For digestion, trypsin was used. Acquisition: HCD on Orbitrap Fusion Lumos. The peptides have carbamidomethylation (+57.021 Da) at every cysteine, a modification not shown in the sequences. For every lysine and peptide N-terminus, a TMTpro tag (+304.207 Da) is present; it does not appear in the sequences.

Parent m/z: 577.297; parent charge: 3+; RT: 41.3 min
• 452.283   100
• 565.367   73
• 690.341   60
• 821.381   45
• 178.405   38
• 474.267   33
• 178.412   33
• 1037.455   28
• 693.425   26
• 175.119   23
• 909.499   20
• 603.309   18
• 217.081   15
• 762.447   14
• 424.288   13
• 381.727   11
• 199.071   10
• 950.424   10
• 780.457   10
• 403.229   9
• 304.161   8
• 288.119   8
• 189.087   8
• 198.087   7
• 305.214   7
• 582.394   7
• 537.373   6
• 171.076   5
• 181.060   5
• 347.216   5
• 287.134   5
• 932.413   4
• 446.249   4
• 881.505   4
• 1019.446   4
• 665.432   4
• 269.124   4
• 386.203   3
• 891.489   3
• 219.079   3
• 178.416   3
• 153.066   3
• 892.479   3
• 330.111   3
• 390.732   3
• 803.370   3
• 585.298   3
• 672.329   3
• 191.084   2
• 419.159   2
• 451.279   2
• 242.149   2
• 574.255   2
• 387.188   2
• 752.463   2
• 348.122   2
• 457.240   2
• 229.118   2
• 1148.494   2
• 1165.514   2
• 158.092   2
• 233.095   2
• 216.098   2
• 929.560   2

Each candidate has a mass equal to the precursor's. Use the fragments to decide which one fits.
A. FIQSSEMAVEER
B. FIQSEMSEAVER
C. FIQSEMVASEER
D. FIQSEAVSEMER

The answer is B. Matched b and y ions per candidate: 10 for A, 15 for B, 12 for C and 11 for D.

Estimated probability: 99%
Annotation: 452.283 is b1, 565.367 is b2, 690.341 is y6, 821.381 is y7, 474.267 is y4, 1037.455 is y9, 693.425 is b3, 175.119 is y1, 909.499 is b5, 603.309 is y5, 217.081 is int. SE, 762.447 is b4-H2O, 424.288 is a1, 199.071 is int. SE-H2O, 950.424 is y8, 780.457 is b4, 403.229 is y3, 304.161 is y2, 288.119 is int. SEA, 189.087 is int. SE-CO, 198.087 is int. QS-H2O, 305.214 is intact tag, 537.373 is a2, 287.134 is y2-NH3, 932.413 is y8-H2O, 881.505 is a5, 1019.446 is y9-H2O, 665.432 is a3, 386.203 is y3-NH3, 891.489 is b5-H2O, 219.079 is int. MS, 892.479 is b5-NH3, 330.111 is int. SEM-H2O, 803.370 is y7-H2O, 585.298 is y5-H2O, 672.329 is y6-H2O, 191.084 is int. MS-CO, 419.159 is int. MSEA, 242.149 is int. IQ, 574.255 is y10-H2O++, 387.188 is int. SEAV, 752.463 is a4, 348.122 is int. SEM, 457.240 is y4-NH3, 229.118 is int. VE, 1148.494 is y10-NH3, 1165.514 is y10, 158.092 is y1-NH3, 216.098 is int. QS